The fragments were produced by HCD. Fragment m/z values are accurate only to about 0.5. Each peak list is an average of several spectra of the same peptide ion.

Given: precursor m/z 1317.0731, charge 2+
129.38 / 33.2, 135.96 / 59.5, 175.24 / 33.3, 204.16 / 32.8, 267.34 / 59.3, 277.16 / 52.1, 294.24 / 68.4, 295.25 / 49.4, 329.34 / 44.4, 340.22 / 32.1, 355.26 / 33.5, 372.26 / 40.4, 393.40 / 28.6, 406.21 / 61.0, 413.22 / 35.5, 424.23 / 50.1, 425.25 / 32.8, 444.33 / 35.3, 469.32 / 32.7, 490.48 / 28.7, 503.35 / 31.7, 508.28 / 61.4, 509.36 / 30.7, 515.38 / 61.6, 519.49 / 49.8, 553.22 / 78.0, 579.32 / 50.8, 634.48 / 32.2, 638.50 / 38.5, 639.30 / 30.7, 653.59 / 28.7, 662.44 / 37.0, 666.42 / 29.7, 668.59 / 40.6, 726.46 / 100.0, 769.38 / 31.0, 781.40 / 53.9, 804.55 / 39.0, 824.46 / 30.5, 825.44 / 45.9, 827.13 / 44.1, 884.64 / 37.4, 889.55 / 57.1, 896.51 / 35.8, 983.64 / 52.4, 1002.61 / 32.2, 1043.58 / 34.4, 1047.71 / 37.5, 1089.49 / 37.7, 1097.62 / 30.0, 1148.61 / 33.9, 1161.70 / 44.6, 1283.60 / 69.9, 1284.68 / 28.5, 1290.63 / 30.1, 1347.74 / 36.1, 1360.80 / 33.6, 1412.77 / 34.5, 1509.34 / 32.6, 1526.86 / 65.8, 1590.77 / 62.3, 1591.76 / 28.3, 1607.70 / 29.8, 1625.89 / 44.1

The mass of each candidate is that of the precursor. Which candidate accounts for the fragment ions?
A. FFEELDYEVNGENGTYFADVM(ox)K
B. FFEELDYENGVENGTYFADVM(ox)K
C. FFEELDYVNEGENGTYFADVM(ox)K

Answer C: FFEELDYVNEGENGTYFADVM(ox)K. A count of matched b and y ions gives 15 for A, 14 for B and 17 for C.

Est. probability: 99%
Assignments:
m/z 294.24: y2
m/z 393.40: y3
m/z 508.28: y4
m/z 579.32: y5
m/z 726.46: y6
m/z 889.55: y7
m/z 1161.70: y10
m/z 1290.63: y11
m/z 1347.74: y12
m/z 1590.77: y14
m/z 424.23: b3
m/z 553.22: b4
m/z 666.42: b5
m/z 781.40: b6
m/z 1043.58: b8
m/z 406.21: b3-H2O
m/z 267.34: a2
m/z 277.16: b2-H2O or y2-NH3
m/z 1591.76: y14 isotope